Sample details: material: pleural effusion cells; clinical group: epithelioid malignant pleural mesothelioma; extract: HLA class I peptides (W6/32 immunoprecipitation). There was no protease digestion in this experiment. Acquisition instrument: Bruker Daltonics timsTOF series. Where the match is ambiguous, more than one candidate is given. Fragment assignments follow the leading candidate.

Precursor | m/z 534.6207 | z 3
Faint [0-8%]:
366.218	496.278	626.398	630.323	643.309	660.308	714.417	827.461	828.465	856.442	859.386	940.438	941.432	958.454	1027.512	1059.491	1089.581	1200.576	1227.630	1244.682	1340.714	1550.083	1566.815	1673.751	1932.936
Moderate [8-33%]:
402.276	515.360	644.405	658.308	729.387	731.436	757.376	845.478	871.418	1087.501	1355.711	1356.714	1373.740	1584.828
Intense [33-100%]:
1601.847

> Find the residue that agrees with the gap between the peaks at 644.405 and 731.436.
Peak-to-peak difference 87.031; matches serine (S), residue mass 87.032.

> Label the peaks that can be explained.
366.218 = y6^2+ | 402.276 = y3 | 496.278 = y13^3+ | 515.360 = y4 | 626.398 = y5-18 | 630.323 = a6 | 644.405 = y5 | 658.308 = b6 | 714.417 = y6-17 | 729.387 = a7 | 731.436 = y6 | 757.376 = b7 | 827.461 = y7-18 | 845.478 = y7 | 871.418 = b8 | 940.438 = b9-18 | 941.432 = b9-17 | 958.454 = b9 | 1059.491 = a10 | 1087.501 = b10 | 1200.576 = b11 | 1244.682 = y11 | 1355.711 = y12-18 | 1356.714 = y12-17 | 1373.740 = y12 | 1601.847 = prec

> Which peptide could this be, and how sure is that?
{"DLERSGVNSELVKR": "confident"}